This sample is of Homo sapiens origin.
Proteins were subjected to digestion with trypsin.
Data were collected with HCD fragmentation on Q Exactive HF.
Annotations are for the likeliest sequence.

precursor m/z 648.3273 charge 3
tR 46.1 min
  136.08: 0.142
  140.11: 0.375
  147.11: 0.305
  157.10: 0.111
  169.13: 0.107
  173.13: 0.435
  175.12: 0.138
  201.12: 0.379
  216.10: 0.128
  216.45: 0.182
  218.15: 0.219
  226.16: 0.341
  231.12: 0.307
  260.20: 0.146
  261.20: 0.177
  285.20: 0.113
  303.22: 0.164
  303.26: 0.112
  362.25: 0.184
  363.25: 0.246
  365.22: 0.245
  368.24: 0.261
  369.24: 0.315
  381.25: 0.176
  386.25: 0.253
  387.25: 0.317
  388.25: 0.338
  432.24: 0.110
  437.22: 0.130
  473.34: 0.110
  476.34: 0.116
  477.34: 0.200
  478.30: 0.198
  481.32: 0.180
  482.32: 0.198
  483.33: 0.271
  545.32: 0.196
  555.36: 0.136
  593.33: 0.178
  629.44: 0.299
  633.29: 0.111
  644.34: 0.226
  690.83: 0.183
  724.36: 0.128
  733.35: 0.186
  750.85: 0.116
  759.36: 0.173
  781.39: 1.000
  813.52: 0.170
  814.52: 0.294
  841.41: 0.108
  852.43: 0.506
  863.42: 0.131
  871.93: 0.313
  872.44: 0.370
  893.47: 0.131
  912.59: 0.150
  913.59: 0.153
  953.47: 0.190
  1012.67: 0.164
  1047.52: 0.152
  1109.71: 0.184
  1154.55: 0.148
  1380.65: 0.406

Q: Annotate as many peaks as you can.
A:
  147.11 y1 +K
  218.15 y2 +A
  365.22 y3 +F
  478.30 y4 +I
  593.33 y5 +D
  781.39 y7 +GM
  852.43 y8 +A
  953.47 y9 +T
  1154.55 y11 +SN
  1380.65 y13 +PE
  690.83 y13++
  759.36 y14++ +H
  871.93 y16++ +PK
  201.12 b2 +LS
  733.35 b14++
  863.42 b16++ +IF
  750.85 y14-NH3++
  545.32 b5-H2O
  173.13 a2
  216.10 NT internal
  226.16 PK internal
  872.44 y16++ isotope

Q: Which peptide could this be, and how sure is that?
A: LSPKHPESNTAGMDIFAK [0.99]

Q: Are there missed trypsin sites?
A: No cut occurred after K4, so the count is 1.

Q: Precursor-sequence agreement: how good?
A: Theoretical m/z 648.3279; mass error -0.9 ppm.

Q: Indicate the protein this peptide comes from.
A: Chloride intracellular channel protein 4 (CLIC4, Q9Y696), residues 107 to 124.